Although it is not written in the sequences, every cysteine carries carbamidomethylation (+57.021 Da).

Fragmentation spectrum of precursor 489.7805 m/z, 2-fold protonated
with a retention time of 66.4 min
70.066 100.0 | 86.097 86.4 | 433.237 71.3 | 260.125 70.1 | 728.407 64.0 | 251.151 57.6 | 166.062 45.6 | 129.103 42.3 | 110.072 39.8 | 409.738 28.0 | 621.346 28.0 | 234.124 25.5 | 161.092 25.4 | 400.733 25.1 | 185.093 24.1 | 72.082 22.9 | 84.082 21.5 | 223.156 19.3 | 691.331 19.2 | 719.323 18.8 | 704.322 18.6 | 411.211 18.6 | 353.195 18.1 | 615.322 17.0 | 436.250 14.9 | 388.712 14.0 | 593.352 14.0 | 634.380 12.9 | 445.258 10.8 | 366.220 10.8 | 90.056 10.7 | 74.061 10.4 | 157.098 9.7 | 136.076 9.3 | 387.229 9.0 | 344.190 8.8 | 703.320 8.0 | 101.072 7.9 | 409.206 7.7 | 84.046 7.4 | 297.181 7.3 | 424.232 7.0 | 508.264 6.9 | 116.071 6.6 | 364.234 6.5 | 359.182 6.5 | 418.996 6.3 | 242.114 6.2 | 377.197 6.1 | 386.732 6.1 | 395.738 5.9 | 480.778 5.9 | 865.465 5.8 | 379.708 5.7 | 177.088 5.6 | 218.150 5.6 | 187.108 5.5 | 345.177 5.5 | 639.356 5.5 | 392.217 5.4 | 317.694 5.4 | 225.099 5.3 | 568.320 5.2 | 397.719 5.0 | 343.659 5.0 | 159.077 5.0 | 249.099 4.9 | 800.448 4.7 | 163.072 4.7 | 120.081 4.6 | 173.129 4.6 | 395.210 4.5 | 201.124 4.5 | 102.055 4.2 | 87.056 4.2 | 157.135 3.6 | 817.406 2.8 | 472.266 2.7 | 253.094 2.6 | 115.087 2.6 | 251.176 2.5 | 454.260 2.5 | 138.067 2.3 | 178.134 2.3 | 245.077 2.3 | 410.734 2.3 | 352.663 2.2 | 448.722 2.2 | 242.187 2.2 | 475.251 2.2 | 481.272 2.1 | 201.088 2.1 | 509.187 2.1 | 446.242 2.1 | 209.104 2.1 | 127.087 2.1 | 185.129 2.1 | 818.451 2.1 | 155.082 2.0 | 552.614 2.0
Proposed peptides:
1. IHLRNPSAA [near certain, 99%]
Modified residues: none | Calculated monoisotopic mass: 977.5407 Da | Precursor error: +5.9 ppm | Bond coverage: 7 of 8 | Protein: Gamma-glutamylcyclotransferase (GGCT, O75223) | Residues: 31-39 | Taxon: Homo sapiens | Precursor neutral mass: 977.546 Da | Residues the ladder does not order: R4-N5
Annotation: y1 at 90.056, y2 at 161.092, y4 at 345.177, y6 at 615.322, y7 at 728.407, y8 at 865.465, y8²⁺ at 433.237, b2 at 251.151, b3 at 364.234, b5 at 634.380, b5²⁺ at 317.694, b6²⁺ at 366.220, b7²⁺ at 409.738, b8²⁺ at 445.258, y8-H2O²⁺ at 424.232, b7-H2O at 800.448, b7-H2O²⁺ at 400.733, b8-H2O²⁺ at 436.250, a2 at 223.156, parent-H2O²⁺ at 480.778, int. PS-CO at 157.098, int. SA at 159.077, int. PS at 185.093, imm. P at 70.066, imm. L/I at 86.097, imm. N at 87.056, imm. H at 110.072

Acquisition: The sample comes from Homo sapiens. Recorded for this sample: material: glioblastoma cell line cells. Fragmentation: HCD.